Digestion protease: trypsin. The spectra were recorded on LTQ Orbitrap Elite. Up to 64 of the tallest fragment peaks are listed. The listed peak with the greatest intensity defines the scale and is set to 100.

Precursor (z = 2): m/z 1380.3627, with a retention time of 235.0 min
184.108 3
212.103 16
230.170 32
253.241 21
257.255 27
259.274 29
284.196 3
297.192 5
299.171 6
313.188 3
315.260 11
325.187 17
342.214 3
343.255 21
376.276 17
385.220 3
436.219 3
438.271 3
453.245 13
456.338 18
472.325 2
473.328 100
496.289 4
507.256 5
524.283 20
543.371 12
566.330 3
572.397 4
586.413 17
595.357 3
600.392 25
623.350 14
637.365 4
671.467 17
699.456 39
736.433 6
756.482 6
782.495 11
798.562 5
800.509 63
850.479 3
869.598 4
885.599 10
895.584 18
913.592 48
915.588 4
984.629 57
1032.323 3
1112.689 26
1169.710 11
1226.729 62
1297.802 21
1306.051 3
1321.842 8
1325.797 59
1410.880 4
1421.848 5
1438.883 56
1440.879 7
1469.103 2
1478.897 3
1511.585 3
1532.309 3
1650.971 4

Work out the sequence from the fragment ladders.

With a charge of 2+, the precursor at m/z 1380.3627 amounts to 2758.711 Da as a neutral molecule.

y ladder, starting at 19.018 for water plus a proton, read from the C-terminus:
y1 376.276: +357.258 = K(+229.16)
y2 473.328: +97.052 = P
y3 586.413: +113.085 = L/I
y5 798.562: +212.149 = possibly L/I + V (order not shown)
y6 869.598: +71.036 = A
y ion 1321.842: +452.244 = a gap, left open
Intact peptide (MH+) less the final y ion: 1437.88 = a gap, left open

b series from the N-terminal end, starting value H+ (1.007):
b1 343.255: +342.248 = L/I with the terminal +229.16
b2 456.338: +113.083 = L/I
b3 543.371: +87.033 = S
b4 600.392: +57.021 = G
b5 699.456: +99.064 = V
b6 800.509: +101.053 = T
b7 913.592: +113.083 = L/I
b8 984.629: +71.037 = A
b9 1112.689: +128.060 = Q
b10 1169.710: +57.021 = G
b11 1226.729: +57.019 = G
b12 1325.797: +99.068 = V
b13 1438.883: +113.086 = L/I

These steps get as far as [+229.1629]-LLSGVTLAQGGVL[452.244 Da]A[212.149 Da]LPK[+229.1629], leaving the gaps open. L = Leu or Ile.

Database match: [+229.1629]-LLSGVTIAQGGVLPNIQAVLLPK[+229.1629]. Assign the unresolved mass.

452.244 Da is PNIQ, whose residues add up to 452.238.
212.149 Da is VL, whose residues add up to 212.152.
Peptide mass: 2758.709 Da (calculated).

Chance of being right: 99%
Matched peaks:
y2 473.328
b6 800.509
b11 1226.729
b12 1325.797
b8 984.629
b13 1438.883
b7 913.592
b5 699.456
whole tag 230.170
b9 1112.689
b4 600.392
b1 343.255
a12 1297.802
int. PNIQA 524.283
b2 456.338
b7-H2O 895.584
int. LPN 325.187
a5 671.467
y1 376.276
y3 586.413
int. PN 212.103
int. PNIQAV 623.350
int. PNIQ 453.245
b3 543.371
b10 1169.710
a1 315.260
b6-H2O 782.495
a7 885.599
y10 1321.842
int. QAV 299.171
b13-NH3 1421.848
y5 798.562
y6 869.598
a13 1410.880
a4 572.397
int. IAQ 313.188
int. LPNI 438.271
int. PN-CO 184.108
int. AVL 284.196